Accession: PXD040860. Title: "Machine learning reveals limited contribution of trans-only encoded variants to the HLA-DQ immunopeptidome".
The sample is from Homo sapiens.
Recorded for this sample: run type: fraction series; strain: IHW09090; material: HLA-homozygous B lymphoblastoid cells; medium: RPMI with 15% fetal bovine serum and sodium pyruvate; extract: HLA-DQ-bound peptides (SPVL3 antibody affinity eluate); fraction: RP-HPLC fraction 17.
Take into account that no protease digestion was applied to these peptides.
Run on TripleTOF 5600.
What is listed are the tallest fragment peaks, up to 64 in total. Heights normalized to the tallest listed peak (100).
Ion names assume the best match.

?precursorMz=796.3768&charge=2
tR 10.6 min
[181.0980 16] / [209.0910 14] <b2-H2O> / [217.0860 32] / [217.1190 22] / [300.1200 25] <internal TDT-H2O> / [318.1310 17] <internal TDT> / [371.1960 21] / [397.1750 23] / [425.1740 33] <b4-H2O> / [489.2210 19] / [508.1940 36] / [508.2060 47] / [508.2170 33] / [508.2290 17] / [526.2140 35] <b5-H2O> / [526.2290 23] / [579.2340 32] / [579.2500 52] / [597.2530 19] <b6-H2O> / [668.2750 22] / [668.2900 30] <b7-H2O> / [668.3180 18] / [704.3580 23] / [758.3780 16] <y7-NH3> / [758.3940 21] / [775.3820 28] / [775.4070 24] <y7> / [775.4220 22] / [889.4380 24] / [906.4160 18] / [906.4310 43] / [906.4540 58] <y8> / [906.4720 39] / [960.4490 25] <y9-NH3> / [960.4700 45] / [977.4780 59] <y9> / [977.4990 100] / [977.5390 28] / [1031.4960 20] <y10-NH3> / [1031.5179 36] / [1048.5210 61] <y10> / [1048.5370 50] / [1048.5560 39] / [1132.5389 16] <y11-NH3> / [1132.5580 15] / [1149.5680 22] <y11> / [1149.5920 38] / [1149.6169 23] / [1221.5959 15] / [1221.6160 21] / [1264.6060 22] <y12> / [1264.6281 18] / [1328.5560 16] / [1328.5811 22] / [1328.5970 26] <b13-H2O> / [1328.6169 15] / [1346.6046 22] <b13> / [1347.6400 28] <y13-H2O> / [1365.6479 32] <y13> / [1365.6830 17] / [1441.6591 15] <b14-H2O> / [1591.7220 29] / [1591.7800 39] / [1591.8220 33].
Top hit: EPTDTAAMARTSNLN [99%]
Modified residues: none
Theoretical neutral mass: 1590.7308 Da
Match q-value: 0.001
Protein match: Phospholipid-transporting ATPase IA (ATP8A1, Q9Y2Q0)
Position in protein: 383-397
Order not shown by the fragments: E1-P2, A9-N13, L14-N15